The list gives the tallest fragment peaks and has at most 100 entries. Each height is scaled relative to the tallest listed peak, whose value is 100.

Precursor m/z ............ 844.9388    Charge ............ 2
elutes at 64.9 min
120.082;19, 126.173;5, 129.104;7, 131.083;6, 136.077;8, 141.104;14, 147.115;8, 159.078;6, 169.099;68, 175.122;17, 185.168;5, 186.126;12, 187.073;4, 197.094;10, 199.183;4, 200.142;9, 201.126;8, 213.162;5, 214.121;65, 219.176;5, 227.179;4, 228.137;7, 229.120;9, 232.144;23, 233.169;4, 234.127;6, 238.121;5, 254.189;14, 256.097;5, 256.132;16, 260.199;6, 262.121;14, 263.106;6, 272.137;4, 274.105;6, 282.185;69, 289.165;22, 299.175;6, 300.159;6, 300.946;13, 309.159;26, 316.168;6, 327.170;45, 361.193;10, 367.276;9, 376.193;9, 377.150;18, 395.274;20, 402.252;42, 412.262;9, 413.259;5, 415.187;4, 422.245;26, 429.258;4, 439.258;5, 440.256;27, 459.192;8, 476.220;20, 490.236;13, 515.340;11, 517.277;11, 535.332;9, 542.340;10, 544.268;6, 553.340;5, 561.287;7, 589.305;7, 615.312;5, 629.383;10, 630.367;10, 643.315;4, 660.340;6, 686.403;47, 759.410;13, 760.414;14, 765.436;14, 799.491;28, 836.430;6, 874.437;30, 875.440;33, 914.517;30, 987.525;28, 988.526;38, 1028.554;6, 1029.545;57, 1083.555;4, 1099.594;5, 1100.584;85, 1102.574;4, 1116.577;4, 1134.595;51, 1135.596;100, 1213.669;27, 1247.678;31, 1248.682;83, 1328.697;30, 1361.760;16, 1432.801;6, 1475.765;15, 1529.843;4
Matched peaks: y1 at 175.122 | y2 at 289.165 | y3 at 402.252 | y4 at 515.340 | y5 at 629.383 | y6 at 686.403 | y7 at 799.491 | y8 at 914.517 | y9 at 1029.545 | y10 at 1100.584 | y11 at 1213.669 | y12 at 1328.697 | y13 at 1475.765 | b2 at 214.121 | b3 at 361.193 | b4 at 476.220 | b5 at 589.305 | b6 at 660.340 | y2-NH3 at 272.137 | y10-NH3 at 1083.555 | b2-NH3 at 197.094 | b4-NH3 at 459.192 | b6-NH3 at 643.315 | a2 at 186.126 | p-NH3++ at 836.430 | internal DLA at 300.159 | internal FDL at 376.193 | internal NFD at 377.150 | internal DLAN[Deamidated] at 415.187 | internal NFDL at 490.236 | immonium F at 120.082
Top hit: VNFDLAN[Deamidated]DLGNLLNR
Estimated probability: 0.90
Modified residues: deamidation on N7 | Error: +6.0 ppm | Explained intensity: 37% | Bonds covered: 13 of 14 | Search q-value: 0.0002 | Neutral mass: 1687.863 Da | Order not fixed by the main ion series: V1-N2

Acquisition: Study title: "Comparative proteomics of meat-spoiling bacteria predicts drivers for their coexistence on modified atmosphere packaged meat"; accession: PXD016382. Conditions of this sample: material: bacterial cells; medium: meat simulation medium; time: exponential growth phase. The peptides come from proteins digested with trypsin. Data were collected with HCD fragmentation on Q Exactive HF-X.